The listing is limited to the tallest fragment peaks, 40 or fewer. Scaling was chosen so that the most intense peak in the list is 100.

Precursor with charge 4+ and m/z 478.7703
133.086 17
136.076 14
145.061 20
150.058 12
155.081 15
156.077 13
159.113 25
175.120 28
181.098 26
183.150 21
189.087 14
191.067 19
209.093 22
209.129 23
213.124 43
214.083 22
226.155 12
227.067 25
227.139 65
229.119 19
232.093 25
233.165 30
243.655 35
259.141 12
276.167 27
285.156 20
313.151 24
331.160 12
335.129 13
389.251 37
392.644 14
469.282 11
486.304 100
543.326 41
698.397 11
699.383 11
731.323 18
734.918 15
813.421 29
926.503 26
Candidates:
  SGSVIDQSRVLNLGPITR 99%
Elemental formula: C81H142N26O27
Monoisotopic mass: 1911.0538 Da
Matched intensity: 48%
Source protein: Uromodulin (UMOD, P07911)
Residues: 589-606
Precursor neutral mass: 1911.052 Da
Fragment assignments: 486.304 y4, 543.326 y5, 389.251 y3, 243.655 y4^2+, 175.120 y1, 276.167 y2, 232.093 b3, 313.151 b4-18, 214.083 b3-18, 285.156 internal NLG, 145.061 b2, 229.119 internal ID, 155.081 internal GP, 734.918 y13^2+, 331.160 b4, 259.141 y2-17, 469.282 y4-17

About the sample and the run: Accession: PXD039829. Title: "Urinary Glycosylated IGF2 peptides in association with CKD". Sample source (organism): Homo sapiens. Sample conditions: material: urine; method: CE-MS/MS, Orbitrap Velos, positive mode, HCD. The peptides were measured without protease digestion.